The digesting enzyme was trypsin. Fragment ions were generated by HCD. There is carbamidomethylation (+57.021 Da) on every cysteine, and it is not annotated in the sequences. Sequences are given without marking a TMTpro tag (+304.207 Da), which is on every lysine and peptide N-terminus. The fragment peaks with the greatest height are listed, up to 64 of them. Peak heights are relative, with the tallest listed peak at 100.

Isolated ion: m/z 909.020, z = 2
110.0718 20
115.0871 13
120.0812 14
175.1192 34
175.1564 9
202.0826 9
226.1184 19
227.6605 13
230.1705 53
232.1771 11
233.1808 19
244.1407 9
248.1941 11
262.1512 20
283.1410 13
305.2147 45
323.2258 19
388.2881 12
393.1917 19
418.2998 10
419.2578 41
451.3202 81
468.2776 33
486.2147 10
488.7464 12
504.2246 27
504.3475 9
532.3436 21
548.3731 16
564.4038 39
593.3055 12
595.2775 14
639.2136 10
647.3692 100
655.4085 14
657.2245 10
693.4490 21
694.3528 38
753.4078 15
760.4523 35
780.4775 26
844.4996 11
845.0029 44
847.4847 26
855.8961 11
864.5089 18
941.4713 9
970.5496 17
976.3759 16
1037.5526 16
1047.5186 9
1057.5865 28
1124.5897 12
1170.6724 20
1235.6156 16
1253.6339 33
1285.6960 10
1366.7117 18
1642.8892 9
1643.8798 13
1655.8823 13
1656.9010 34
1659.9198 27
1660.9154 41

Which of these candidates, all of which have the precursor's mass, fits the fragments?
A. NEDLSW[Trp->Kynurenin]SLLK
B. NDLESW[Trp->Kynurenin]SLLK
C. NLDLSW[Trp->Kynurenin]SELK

(C)
Matched b and y ions by option: 5 for A, 7 for B and 17 for C.

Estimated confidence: 0.90
Interpreted peaks:
* 305.2147 = tag ion
* 419.2578 = b1
* 451.3202 = y1
* 504.3475 = a2
* 532.3436 = b2
* 564.4038 = y2
* 647.3692 = b3
* 693.4490 = y3
* 760.4523 = b4
* 780.4775 = y4
* 847.4847 = b5
* 970.5496 = y5
* 1037.5526 = b6
* 1057.5865 = y6
* 1124.5897 = b7
* 1170.6724 = y7
* 1235.6156 = b8-H2O
* 1253.6339 = b8
* 1285.6960 = y8
* 1366.7117 = b9